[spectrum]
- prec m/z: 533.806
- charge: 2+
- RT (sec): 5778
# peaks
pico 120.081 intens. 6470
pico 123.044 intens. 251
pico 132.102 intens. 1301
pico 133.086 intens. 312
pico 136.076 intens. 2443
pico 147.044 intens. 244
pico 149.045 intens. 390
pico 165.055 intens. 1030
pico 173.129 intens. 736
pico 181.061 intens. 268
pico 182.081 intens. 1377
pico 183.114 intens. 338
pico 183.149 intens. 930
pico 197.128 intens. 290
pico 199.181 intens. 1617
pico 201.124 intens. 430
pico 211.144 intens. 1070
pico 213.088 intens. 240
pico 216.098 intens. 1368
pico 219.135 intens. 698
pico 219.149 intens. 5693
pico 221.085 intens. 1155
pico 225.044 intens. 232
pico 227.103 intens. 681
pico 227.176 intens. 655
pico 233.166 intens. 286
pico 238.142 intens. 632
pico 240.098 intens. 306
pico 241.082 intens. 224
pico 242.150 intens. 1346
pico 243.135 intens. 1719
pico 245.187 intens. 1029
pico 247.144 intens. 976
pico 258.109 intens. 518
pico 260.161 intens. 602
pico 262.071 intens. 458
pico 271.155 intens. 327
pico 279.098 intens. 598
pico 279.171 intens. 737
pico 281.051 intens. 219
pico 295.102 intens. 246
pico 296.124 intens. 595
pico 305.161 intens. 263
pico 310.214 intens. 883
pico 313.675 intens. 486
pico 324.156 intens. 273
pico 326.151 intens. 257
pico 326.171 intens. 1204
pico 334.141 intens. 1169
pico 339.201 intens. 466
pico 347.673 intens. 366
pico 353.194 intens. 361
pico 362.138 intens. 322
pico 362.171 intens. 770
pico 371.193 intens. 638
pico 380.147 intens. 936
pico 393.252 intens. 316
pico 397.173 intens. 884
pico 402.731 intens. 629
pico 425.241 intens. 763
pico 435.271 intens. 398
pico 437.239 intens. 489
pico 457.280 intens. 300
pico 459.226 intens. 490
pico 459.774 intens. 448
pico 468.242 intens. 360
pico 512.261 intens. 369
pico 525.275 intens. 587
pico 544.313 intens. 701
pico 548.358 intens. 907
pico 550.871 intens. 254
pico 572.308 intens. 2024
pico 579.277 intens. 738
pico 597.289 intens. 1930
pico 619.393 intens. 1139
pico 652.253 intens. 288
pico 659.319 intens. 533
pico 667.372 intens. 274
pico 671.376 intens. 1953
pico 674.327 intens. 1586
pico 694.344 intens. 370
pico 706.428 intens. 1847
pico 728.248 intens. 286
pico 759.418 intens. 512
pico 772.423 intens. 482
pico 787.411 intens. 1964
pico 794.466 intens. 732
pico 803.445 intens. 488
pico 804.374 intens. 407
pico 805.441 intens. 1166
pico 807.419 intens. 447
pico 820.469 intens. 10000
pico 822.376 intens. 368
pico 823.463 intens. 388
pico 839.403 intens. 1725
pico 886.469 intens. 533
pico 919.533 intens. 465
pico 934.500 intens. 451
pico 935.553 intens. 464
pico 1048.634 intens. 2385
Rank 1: FVNSAIRFL
Confidence: 99%
PTMs: none
Theoretical neutral mass: 1065.5971 Da
Explained intensity: 33%
Backbone bonds with an ion: 8 of 8
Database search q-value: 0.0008
Protein: Chitotriosidase-1 (CHIT1, Q13231)
Position in protein: 119-127
Residues the ladder does not order: none
Labelled peaks:
120.081: imm F
132.102: y1
219.149: a2
247.144: b2
279.171: y2
435.271: y3
548.358: y4
619.393: y5
706.428: y6
803.445: y7-NH3
820.469: y7
919.533: y8
Likely interfering peptide: FVDPLVTNY, 2+, precursor 534.27. Ions: y1 182.081, y2 296.124, b3 362.171, y3 397.173, b4 459.226, b5 572.308, b6 671.376, b7 772.423, b8 886.469

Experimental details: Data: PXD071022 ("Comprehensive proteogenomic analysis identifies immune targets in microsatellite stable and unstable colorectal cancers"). Sample species: Homo sapiens. The sample: material: primary tumor tissue (colon); clinical group: colorectal adenocarcinoma; extract: HLA class I peptides (W6/32 immunoprecipitation). Which protease was used? None; the peptides were measured undigested. The experiment used Orbitrap Ascend as its mass spectrometer.